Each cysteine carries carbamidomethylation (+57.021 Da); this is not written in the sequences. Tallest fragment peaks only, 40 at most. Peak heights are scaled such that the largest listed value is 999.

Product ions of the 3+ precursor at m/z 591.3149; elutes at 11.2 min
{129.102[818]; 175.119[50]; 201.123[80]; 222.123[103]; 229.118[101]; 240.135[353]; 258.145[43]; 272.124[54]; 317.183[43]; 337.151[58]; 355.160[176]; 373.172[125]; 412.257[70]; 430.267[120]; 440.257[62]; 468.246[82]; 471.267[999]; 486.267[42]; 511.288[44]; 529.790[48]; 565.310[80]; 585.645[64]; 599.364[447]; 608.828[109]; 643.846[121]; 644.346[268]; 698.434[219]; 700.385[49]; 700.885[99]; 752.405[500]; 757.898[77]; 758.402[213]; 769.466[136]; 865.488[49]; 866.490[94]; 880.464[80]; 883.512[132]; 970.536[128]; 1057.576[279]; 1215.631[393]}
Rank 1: EKDLASASSNAVKPAAGR (99%)
Calculated monoisotopic mass: 1770.9224 Da
Precursor mass error: +0.3 ppm
Bonds covered: 12 of 17
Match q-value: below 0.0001
From protein: Uncharacterized protein (SMACR_04508, A0A8S8ZUT6)
Position in protein: 620-637
Taxon: Sordaria macrospora
Measured neutral mass: 1770.923 Da
Residues the ladder does not order: E1-K2, S6-A7, P14-G17
Peak labels:
175.119: y1
201.123: internal-DL-28
229.118: internal-DL
240.135: b2-18
258.145: b2
355.160: b3-18
373.172: b3
468.246: b4-18
471.267: y5
585.645: prec-17(3+)
599.364: y6
643.846: y14(2+)
698.434: y7
700.385: y15(2+)
757.898: y16(2+)
769.466: y8
866.490: y9-17
883.512: y9
970.536: y10
1057.576: y11
1215.631: y13

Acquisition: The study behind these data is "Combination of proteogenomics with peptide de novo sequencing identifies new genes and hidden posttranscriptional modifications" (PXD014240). This one is from Sordaria macrospora. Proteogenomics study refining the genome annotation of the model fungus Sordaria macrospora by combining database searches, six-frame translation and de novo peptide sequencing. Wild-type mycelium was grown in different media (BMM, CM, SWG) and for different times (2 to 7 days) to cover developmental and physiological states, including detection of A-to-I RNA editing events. Sample conditions: strain: R19027 (wild type); genotype: wild type; genome: PRJNA391581; material: mycelium; time: 7 days; medium: BMM liquid medium; method: trypsin digestion, pH 8. Protease used: trypsin.